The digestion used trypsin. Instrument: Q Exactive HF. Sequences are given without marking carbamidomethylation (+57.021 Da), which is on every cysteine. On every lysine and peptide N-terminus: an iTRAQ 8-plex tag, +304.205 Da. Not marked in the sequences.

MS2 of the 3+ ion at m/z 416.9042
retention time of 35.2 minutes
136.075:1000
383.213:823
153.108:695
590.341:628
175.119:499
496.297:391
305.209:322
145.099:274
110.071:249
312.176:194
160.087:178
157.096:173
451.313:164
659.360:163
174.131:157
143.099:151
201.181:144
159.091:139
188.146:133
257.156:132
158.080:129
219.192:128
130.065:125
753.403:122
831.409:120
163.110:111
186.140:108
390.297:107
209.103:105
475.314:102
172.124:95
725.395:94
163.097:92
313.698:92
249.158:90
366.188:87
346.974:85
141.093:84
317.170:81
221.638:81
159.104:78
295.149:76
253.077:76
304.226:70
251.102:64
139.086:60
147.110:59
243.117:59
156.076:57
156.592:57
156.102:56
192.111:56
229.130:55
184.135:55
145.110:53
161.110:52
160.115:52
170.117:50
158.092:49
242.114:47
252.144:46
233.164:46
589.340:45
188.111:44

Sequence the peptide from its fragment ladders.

Taking the precursor at m/z 416.9042 with its charge of 3+, we get a neutral mass of 1247.691 Da.

y series, reading in from the C-terminus, initial value water plus a proton (19.018):
y1 175.119: +156.101 = R
y2 312.176: +137.057 = H
y3 383.213: +71.037 = A
y4 496.297: +113.084 = L/I
y5 659.360: +163.063 = Y
y7 831.409: +172.049 = maybe D + G; order not shown
Beyond the last y ion, up to the whole peptide (MH+): 417.29 = L/I with the terminal +304.21

Here is the b series, read from the N-terminus and starting from a proton (1.007):
b2 475.314: +474.307 = maybe A + V, or G + L/I, after taking off the terminal +304.21; order not shown
b3 590.341: +115.027 = D
b4 753.403: +163.062 = Y

Given the precursor mass, the b ion at 475.314 and the y ion at 831.409 break bonds that are 57.02 apart: G

So the match is IGDYLAHR, and its mass works out to 1247.693 Da. The masses do not tell L from I, so that choice is not read from the ladders.

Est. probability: 99%
Matched peaks: y1 = 175.12, y2 = 312.18, y2++ = 156.59, y3 = 383.21, y3++ = 192.11, y4 = 496.30, y5 = 659.36, y7 = 831.41, b2 = 475.31, b3 = 590.34, b4 = 753.40, y1-NH3 = 158.09, y2-NH3 = 295.15, y3-NH3 = 366.19, a1 = 390.30, int(AH) = 209.10, immonium H = 110.07, immonium Y = 136.08, tag ion = 305.21